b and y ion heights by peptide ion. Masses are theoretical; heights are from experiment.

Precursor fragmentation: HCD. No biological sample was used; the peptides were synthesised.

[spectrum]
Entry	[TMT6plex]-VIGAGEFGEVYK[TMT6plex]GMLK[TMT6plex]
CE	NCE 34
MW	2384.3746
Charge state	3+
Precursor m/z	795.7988
Ion m/z    INTENSITY  annotation
--------------------------------
329.2386   1.000      b1
376.2757   0.600      y1
442.3227   0.480      b2
489.3598   0.160      y2
499.3441   0.160      b3
517.8434   0.160      y5++
570.3813   0.180      b4
599.3751   0.310      y6++
620.4003   0.080      y3
627.4027   0.100      b5
648.9093   0.310      y7++
677.4218   0.410      y4
713.4306   0.050      y8++
741.9413   0.130      y9++
756.4453   0.240      b6
815.4756   0.280      y10++
854.9874   0.290      b12++
879.9969   0.040      y11++
883.4981   0.080      b13++
903.5137   0.070      b7
908.5076   0.170      y12++
944.0261   0.100      y13++
949.0183   0.090      b14++
960.5352   0.040      b8
972.5369   0.430      y14++
1005.5604  0.070      b15++
1029.0789  0.520      y15++
1034.6797  0.060      y5
1089.5778  0.120      b9
1188.6462  0.060      b10
1197.7429  0.070      y6

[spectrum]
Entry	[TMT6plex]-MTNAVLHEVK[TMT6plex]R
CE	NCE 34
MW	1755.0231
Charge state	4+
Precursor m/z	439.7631
Ion m/z    INTENSITY  annotation
--------------------------------
175.1190   0.140      y1
178.1305   0.020      y2+++
299.8538   0.220      y5+++
316.2263   0.120      y3++
337.5485   0.030      y6+++
361.2107   0.250      b1
380.7476   0.240      y4++
432.2646   0.020      y9+++
449.2770   0.790      y5++
462.2584   0.270      b2
505.8191   1.000      y6++
555.3533   0.250      y7++
576.3013   0.740      b3
590.8718   0.100      y8++
631.4453   0.030      y3
647.3384   0.540      b4
647.8933   0.020      y9++
698.4171   0.010      y10++
746.4068   0.120      b5
760.4879   0.060      y4
859.4909   0.020      b6
897.5468   0.020      y5

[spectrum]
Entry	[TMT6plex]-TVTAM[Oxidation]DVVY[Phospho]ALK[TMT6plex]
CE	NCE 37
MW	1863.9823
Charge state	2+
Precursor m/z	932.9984
Ion m/z    INTENSITY  annotation
--------------------------------
331.2179   0.630      b1
376.2757   1.000      y1
430.2863   0.560      b2
489.3598   0.330      y2
531.3340   0.470      b3
560.3969   0.360      y3
602.3711   0.330      b4
749.4065   0.050      b5
803.4266   0.270      y4
864.4334   0.200      b6
902.4950   0.200      y5
963.5018   0.090      b7
1001.5634  0.250      y6
1062.5703  0.070      b8
1116.5903  0.130      y7
1263.6257  0.020      y8
1305.6000  0.030      b9

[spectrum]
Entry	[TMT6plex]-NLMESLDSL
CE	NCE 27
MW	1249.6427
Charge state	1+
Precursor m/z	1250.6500
Ion m/z    INTENSITY  annotation
--------------------------------
344.2131   0.130      b1
457.2972   0.250      b2
588.3377   0.300      b3
717.3802   0.510      b4
804.4123   0.370      b5
907.4441   0.010      y8
917.4964   0.340      b6
1032.5233  1.000      b7
1119.5553  0.300      b8

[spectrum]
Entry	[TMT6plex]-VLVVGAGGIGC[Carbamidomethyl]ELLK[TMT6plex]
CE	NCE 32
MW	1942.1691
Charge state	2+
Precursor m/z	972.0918
Ion m/z    INTENSITY  annotation
--------------------------------
329.2386   0.490      b1
376.2757   0.500      y1
442.3227   0.670      b2
489.3598   0.190      y2
541.3911   1.000      b3
602.4438   0.170      y3
640.4595   0.740      b4
652.3657   0.010      y11++
697.4810   0.260      b5
701.8999   0.030      y12++
731.4865   0.070      y4
768.5181   0.360      b6
807.9761   0.020      y14++
825.5396   0.130      b7
882.5610   0.160      b8
891.5171   0.070      y5
948.5386   0.390      y6
995.6451   0.210      b9
1052.6665  0.050      b10
1061.6227  0.080      y7
1118.6440  0.160      y8
1175.6655  0.410      y9
1212.6971  0.030      b11
1246.7026  0.170      y10
1303.7241  0.780      y11
1341.7397  0.080      b12
1402.7926  0.520      y12
1454.8239  0.110      b13
1501.8610  0.240      y13
1567.9080  0.120      b14
1614.9451  0.250      y14

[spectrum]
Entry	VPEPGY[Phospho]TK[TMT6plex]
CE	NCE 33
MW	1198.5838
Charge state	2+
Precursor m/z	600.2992
Ion m/z    INTENSITY  annotation
--------------------------------
197.1284   0.070      b2
326.1711   0.090      b3
376.2757   0.040      y1
389.1909   0.020      y4++
437.7173   1.000      y5++
477.3234   0.070      y2
502.2386   0.020      y6++
550.7650   0.260      y7++
720.3531   0.020      y3
777.3745   0.040      y4
874.4273   0.230      y5
1003.4699  0.020      y6